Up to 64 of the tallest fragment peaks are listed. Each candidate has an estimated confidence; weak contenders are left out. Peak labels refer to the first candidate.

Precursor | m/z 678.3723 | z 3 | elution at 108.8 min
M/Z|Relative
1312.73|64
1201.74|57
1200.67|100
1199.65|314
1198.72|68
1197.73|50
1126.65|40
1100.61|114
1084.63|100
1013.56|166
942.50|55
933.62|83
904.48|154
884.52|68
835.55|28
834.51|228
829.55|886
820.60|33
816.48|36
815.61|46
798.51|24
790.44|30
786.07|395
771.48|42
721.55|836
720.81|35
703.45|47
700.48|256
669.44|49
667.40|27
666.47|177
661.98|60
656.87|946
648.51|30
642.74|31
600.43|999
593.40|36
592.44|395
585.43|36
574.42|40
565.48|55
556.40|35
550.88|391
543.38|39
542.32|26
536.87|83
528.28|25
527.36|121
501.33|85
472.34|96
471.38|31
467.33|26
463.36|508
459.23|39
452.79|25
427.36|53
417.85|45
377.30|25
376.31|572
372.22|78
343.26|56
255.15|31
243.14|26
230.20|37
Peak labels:
y1 +K(tmt) 376.31
y2 +S 463.36
y3 +E 592.44
y5 +LE 834.51
y5²⁺ 417.85
y6 +V 933.62
y6²⁺ 467.33
y8²⁺ +PV 565.48
b2 +(tmt)-EL 472.34
b3 +A 543.38
b5 +SC(cam) 790.44
b6 +N 904.48
b7²⁺ +P 501.33
b8 +V 1100.61
b8²⁺ 550.88
b9 +V 1199.65
b9²⁺ 600.43
b10 +L 1312.73
b10²⁺ 656.87
b12²⁺ +EE 786.07
b13²⁺ +S 829.55
y3-H2O 574.42
y4-H2O 703.45
y8-H2O²⁺ 556.40
b13-H2O²⁺ 820.60
b11²⁺ or y4 721.55
y1 iso1 377.30
y3 iso1 593.40
y5 iso1 835.55
b9 iso1 1200.67
Best match: (tmt)-ELASC(cam)NPVVLEESK(tmt)
ID confidence: 99%
PTMs: a TMT 6/10/11-plex tag on the N-terminus, carbamidomethylation on C5 and a TMT 6/10/11-plex tag on K14; Molecular formula: C82[13C]8H151N19[15N]2O29S; Precursor mass error: +1.7 ppm; Cleavages seen: 11 of 13; Source protein: Chromodomain Y-like protein (CDYL, Q9Y232); Taxon: Homo sapiens; Observed mass: 2032.095 Da; Stretches of unproven order: E1-L2, S4-C5

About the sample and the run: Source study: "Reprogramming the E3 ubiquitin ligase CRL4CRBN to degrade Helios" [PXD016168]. The biological material was derived from Homo sapiens. Conditions of this sample: run type: fraction series; strain: Jurkat; material: cells; health: T-cell acute lymphoblastic leukemia cell line; time: 4 hours; tmt channels: vehicle (DMSO) x3, ALV1 1 µM, ALV2 1 µM; fraction: 7. Cleaved with trypsin. Instrument: Orbitrap Fusion Lumos (fragmentation by CID). The fragment scans are low resolution (about ±0.5 m/z).